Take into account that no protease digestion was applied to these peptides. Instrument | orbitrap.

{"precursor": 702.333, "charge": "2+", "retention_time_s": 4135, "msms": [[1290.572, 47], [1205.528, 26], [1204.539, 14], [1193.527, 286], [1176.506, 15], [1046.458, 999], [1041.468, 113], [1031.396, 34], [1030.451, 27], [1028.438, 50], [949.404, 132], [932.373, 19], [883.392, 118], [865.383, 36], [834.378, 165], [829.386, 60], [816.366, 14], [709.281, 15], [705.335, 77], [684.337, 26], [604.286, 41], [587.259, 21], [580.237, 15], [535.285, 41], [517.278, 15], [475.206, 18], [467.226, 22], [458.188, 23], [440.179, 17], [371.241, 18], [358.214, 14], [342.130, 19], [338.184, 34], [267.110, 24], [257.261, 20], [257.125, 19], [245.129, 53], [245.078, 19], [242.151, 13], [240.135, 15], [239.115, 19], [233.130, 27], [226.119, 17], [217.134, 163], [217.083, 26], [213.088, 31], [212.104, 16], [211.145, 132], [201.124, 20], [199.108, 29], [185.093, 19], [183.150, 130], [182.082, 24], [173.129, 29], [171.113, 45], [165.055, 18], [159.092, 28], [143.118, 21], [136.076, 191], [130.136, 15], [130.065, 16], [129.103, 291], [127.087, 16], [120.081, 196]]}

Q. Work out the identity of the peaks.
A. y1 +Y at 182.08, y2 +R at 338.18, y3 +E at 467.23, y4 +H at 604.29, y5 +T at 705.34, y6 +E at 834.38, y7 +D at 949.40, y7²⁺ at 475.21, y8 +P at 1046.46, y9 +F at 1193.53, y10 +P at 1290.57, b2 +LP at 211.15, b3 +F at 358.21, y4-NH3 at 587.26, y6-H2O at 816.37, y7-NH3 at 932.37, y8-H2O at 1028.44, y9-NH3 at 1176.51, a2 at 183.15, internal PD-CO at 185.09, internal PD at 213.09, internal DE-CO at 217.08, internal PF-CO at 217.13, internal TH at 239.12, internal DE at 245.08, internal PF at 245.13, internal HE at 267.11, internal PDE at 342.13, internal PDETH at 580.24, internal PDETHE at 709.28, F immonium at 120.08, Y immonium at 136.08

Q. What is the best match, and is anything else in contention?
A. LPFPDETHERY, 0.99

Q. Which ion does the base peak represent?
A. m/z 1046.458 is labelled y8, which refers to the last 8 residues (PDETHERY), charge 1+.